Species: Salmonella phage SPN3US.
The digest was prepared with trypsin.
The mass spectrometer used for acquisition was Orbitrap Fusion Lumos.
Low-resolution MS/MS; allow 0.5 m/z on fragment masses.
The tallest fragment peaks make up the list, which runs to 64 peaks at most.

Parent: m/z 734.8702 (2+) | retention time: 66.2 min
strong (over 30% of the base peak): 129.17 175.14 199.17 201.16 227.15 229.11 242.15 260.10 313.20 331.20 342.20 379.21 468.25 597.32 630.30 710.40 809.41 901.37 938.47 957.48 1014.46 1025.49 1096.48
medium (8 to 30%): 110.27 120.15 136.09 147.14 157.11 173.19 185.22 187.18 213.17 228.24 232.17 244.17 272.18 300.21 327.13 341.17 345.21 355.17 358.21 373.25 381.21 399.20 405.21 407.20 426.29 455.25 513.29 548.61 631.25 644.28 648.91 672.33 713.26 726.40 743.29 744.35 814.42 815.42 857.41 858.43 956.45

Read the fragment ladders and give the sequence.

From precursor m/z 734.8702 and charge 2+, the neutral mass comes to 1467.726 Da.

Stepping through the y ions from the C-terminus, beginning from water plus a proton (19.018):
y1 175.14: +156.12 = R
y2 232.17: +57.03 = G
y3 331.20: +99.03 = V
y4 468.25: +137.05 = H
y5 597.32: +129.07 = E
y6 710.40: +113.08 = L/I
y7 809.41: +99.01 = V
y8 938.47: +129.06 = E
y9 1025.49: +87.02 = S
y10 1096.48: +70.99 = A
From the final y ion to the full peptide (MH+): 372.25 = tentatively W + W

b-ion series, N-terminus onward, starting at 1.007 (a proton):
b2 173.19: +172.18 = a mass that would fit A + T, or D + G
b3 260.10: +86.91 = S
b4 373.25: +113.15 = L/I

From these steps alone: {172.18}SLASEVLEHVGR. I and L are not distinguished.

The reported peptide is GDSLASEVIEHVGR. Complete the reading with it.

GD accounts for the 172.18 gap (calc. 172.048).
Peptide mass: 1467.732 Da (calculated).

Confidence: 0.99
Assignments:
mz,ion
157.11,y1-H2O
173.19,b2
175.14,y1
232.17,y2
242.15,b3-H2O
260.10,b3
313.20,y3-H2O
331.20,y3
345.21,a4
355.17,b4-H2O
373.25,b4
405.21,y7++
426.29,b5-H2O
468.25,y4
513.29,b6-H2O or y9++
597.32,y5
648.91,y12++
710.40,y6
809.41,y7
938.47,y8
1025.49,y9
1096.48,y10